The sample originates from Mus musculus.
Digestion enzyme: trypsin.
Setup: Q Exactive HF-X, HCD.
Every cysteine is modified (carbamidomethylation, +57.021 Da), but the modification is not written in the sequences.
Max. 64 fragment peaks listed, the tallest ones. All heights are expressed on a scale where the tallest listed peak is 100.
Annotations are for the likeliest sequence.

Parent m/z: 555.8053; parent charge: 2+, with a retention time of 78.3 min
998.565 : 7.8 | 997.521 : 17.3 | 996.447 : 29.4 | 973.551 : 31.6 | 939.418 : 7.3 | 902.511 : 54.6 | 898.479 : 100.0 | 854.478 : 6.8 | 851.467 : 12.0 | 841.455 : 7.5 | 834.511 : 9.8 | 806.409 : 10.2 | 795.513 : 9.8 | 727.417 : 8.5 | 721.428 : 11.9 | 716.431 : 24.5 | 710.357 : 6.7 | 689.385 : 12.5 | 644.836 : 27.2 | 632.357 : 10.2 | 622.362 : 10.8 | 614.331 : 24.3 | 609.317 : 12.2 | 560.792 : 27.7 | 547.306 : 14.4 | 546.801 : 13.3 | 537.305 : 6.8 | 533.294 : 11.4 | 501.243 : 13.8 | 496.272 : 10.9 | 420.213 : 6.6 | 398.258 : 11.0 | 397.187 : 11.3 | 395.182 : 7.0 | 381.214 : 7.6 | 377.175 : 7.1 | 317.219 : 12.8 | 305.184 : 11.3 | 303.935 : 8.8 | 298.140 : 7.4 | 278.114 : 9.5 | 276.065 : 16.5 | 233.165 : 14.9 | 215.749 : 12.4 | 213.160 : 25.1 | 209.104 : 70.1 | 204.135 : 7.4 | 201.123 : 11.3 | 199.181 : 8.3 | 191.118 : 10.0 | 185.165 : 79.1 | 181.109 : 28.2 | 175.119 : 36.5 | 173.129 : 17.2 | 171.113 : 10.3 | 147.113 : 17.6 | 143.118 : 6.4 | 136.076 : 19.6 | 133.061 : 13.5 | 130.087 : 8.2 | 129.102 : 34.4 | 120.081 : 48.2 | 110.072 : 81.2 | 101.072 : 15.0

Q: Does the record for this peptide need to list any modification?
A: No, none.

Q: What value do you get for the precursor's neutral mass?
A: It comes to 1109.596 Da, via (m/z − 1.00728) × 2.

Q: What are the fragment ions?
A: {"175.119": "y(1)", "716.431": "y(6)", "902.511": "y(7)", "973.551": "y(8)", "209.104": "b(2)", "395.182": "b(3)", "377.175": "b(3)-H2O", "181.109": "a(2)", "546.801": "prec-H2O^2", "110.072": "imm H", "547.306": "prec-H2O^2 iso1"}

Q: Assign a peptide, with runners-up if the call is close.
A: HAWSILLDR, probability 99%
Apparently also in the isolation window: RLEAELAAHEPAIQGVLDTGK [z=4] - y(1) 147.113, y(2) 204.135, y(3) 305.184, y(4) 420.213, y(5) 533.294, y(7) 689.385, b(8) 854.478